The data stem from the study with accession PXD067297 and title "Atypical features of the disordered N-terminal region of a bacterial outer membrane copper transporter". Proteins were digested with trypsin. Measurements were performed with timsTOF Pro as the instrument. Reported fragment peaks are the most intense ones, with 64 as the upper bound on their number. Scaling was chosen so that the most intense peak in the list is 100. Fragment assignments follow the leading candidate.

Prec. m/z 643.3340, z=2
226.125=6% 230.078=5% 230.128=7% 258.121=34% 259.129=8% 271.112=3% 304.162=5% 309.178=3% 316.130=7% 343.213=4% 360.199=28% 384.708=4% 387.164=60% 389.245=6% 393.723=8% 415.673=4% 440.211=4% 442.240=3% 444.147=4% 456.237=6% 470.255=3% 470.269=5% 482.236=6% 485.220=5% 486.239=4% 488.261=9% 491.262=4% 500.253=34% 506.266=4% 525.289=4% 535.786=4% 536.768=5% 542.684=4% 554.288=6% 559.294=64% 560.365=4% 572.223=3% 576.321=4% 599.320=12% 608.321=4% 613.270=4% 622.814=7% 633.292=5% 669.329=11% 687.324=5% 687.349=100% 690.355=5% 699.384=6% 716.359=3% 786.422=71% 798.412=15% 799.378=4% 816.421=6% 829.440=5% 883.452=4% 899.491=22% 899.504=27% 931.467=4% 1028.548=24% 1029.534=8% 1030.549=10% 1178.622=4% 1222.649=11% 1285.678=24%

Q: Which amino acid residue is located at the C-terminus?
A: Residue: arginine (R).

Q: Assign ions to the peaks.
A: y3 at 360.199, y4 at 488.261, y5 at 559.294, y6 at 687.349, y7 at 786.422, y8 at 899.504, y9 at 1028.548, b2 at 258.121, b3 at 387.164, b4 at 500.253, b5 at 599.320, b7 at 798.412, y9-17^2+ at 506.266, b4-18 at 482.236, a2 at 230.128, int(WE) at 316.130

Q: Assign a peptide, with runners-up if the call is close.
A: AWELVQAQQGR, near certain, 99%

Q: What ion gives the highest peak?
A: m/z 687.349 is y6: the last 6 residues (QAQQGR), charge 1+.

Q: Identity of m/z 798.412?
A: m/z 798.412 is due to b7, that is, the first 7 residues (AWELVQA), charge 1+.

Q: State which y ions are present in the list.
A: y3, y4, y5, y6, y7, y8 and y9.